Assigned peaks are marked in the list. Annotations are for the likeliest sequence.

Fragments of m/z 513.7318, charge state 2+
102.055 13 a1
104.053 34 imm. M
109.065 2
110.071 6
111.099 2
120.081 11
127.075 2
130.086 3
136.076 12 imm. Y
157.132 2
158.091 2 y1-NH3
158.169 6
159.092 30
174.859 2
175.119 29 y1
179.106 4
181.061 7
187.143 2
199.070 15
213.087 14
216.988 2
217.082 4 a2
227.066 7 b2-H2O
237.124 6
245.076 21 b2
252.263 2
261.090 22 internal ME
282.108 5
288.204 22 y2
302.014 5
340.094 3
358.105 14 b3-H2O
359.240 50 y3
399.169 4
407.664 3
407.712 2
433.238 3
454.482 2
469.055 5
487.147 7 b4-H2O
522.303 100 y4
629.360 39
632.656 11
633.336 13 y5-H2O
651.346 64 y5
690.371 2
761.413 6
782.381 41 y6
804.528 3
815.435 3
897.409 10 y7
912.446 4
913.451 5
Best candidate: EDMEYALR
Conf.: 99%
Molecular formula: C43H67N11O16S; Calculated mass: 1025.4488 Da; Error: +0.2 ppm; Matched intensity: 68%; Backbone bonds with an ion: 7 of 7; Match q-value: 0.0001; Protein: Serine/arginine-rich splicing factor 9 (SRSF9, Q13242); Taxon: Homo sapiens; Precursor neutral mass: 1025.449 Da

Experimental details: Sample: Homo sapiens. Sample conditions: strain: HEK293; material: nuclear extract; extract: biotinylated RNA oligonucleotide pull-down. Cleaved with trypsin. The measurements were made on Q Exactive. Processing: isotope clusters collapsed and converted to charge 1; other peaks left as measured.